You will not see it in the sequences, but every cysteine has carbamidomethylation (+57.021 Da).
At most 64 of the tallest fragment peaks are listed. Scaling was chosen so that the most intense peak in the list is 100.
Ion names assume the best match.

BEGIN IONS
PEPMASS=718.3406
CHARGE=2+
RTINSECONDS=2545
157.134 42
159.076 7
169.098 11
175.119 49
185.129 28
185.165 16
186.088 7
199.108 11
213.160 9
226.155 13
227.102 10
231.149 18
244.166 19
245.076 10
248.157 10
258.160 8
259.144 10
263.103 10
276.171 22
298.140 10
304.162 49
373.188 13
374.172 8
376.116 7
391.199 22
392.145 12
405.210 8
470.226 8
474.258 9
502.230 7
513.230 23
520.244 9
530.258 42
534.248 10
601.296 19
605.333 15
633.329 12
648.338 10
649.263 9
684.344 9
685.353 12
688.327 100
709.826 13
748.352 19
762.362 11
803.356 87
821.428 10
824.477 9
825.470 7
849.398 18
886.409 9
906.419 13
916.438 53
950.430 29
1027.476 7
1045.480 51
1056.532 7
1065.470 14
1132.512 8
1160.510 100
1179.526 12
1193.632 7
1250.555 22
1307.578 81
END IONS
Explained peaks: 175.119 -> y(1); 304.162 -> y(2); 530.258 -> y(4); 601.296 -> y(5); 688.327 -> y(6); 803.356 -> y(7); 916.438 -> y(8); 1045.480 -> y(9); 1160.510 -> y(10); 1307.578 -> y(11); 276.171 -> b(2); 391.199 -> b(3); 520.244 -> b(4); 633.329 -> b(5); 748.352 -> b(6); 906.419 -> b(8); 1132.512 -> b(10); 513.230 -> y(4)-17; 1027.476 -> y(9)-18; 258.160 -> b(2)-18; 259.144 -> b(2)-17; 373.188 -> b(3)-18; 374.172 -> b(3)-17; 502.230 -> b(4)-18; 605.333 -> a(5); 709.826 -> prec-17^2; 159.076 -> internal SA; 169.098 -> internal AP; 199.108 -> internal PE-28; 227.102 -> internal PE; 245.076 -> internal DE; 263.103 -> internal FD; 298.140 -> internal APE; 392.145 -> internal FDE
Candidate: KFDEIDSAPEER (0.99)
Theoretical neutral mass: 1434.6627 Da
Matched intensity: 70%
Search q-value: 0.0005
Measured neutral mass: 1434.667 Da
Order not fixed by the main ion series: P9-E10

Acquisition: The sample was digested using trypsin. Spectra were acquired on Q Exactive.